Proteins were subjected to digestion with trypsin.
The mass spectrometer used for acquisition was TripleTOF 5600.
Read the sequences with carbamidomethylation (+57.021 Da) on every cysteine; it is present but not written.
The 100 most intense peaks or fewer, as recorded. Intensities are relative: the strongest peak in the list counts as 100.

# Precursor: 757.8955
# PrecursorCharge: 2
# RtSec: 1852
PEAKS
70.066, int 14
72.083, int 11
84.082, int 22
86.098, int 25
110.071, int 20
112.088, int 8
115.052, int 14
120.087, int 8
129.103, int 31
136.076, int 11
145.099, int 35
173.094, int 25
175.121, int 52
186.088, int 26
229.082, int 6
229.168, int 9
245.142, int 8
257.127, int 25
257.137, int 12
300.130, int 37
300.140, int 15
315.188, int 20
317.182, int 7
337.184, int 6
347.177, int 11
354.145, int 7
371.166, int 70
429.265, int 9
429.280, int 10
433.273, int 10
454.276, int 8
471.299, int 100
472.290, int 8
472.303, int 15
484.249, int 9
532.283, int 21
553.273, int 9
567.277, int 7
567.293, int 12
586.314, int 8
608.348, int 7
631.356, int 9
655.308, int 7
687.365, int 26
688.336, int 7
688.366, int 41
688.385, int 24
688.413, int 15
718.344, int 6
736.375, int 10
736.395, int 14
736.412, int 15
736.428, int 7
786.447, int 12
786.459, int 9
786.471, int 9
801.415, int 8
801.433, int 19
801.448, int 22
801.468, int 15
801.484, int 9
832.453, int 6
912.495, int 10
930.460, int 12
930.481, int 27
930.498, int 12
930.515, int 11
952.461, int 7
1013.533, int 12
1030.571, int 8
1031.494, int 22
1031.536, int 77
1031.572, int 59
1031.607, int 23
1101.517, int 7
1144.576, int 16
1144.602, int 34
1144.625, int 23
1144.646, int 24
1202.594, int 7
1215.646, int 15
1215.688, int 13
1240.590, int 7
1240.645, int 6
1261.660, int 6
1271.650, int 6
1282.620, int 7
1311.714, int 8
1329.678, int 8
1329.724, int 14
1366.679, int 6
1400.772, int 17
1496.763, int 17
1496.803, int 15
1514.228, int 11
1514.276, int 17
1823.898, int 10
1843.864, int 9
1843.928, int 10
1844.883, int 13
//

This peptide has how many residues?
15 amino acid residues.

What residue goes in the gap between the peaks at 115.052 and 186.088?
The distance between the peaks is 71.036, which fits the residue mass of alanine (A), 71.037.

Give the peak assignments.
175.121,y1 +R
532.283,y5
631.356,y6 +V
688.366,y7 +G
801.448,y8 +L
930.498,y9 +E
1031.536,y10 +T
1144.625,y11 +L
1215.688,y12 +A
608.348,y12++
1329.724,y13 +N
1400.772,y14 +A
115.052,b1 +(carb)-A
186.088,b2 +A
300.130,b3 +N
371.166,b4 +A
484.249,b5 +L
912.495,y9-H2O
1013.533,y10-H2O
1311.714,y13-H2O
354.145,b4-NH3
567.293,b6-H2O
72.083,immonium V
84.082,immonium K-NH3
86.098,immonium L/I
112.088,immonium R-NH3

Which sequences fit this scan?
1) (carb)-AANALTELGVGKGDR 85%
2) something else 15%